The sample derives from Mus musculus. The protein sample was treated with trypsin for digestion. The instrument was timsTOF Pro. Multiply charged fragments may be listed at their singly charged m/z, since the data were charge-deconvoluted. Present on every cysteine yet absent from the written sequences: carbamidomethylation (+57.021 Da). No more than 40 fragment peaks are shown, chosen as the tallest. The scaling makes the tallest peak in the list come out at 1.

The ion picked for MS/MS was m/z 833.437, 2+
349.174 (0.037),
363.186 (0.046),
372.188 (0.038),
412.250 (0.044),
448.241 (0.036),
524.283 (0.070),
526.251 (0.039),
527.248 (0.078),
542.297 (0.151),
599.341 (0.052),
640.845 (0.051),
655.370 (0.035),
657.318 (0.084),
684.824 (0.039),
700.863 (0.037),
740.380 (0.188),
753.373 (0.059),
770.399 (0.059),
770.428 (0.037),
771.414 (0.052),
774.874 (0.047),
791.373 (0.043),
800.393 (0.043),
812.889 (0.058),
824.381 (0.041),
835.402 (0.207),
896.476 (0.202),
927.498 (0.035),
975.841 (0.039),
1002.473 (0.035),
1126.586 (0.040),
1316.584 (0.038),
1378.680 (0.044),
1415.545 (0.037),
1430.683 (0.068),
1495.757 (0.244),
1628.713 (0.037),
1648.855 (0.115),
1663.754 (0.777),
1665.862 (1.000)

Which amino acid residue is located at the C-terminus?
K = lysine.

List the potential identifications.
1. GLQSGVDIGVK[+86.0368]YSEK [0.90]

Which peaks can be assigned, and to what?
y3 at 363.186; int. QSGV at 372.188; b6-18 at 524.283; y4 at 526.251; b6 at 542.297; y11^2+ at 640.845; b7 at 657.318; y5 at 740.380; b8-17 at 753.373; b8 at 770.399; y7 at 896.476; y13 at 1495.757; parent at 1665.862

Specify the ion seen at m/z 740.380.
m/z 740.380 represents y5, namely the last 5 residues (KYSEK), charge 1+.

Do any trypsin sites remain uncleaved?
Missed cleavages: none.

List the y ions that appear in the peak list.
y3, y4, y5, y7, y11 and y13.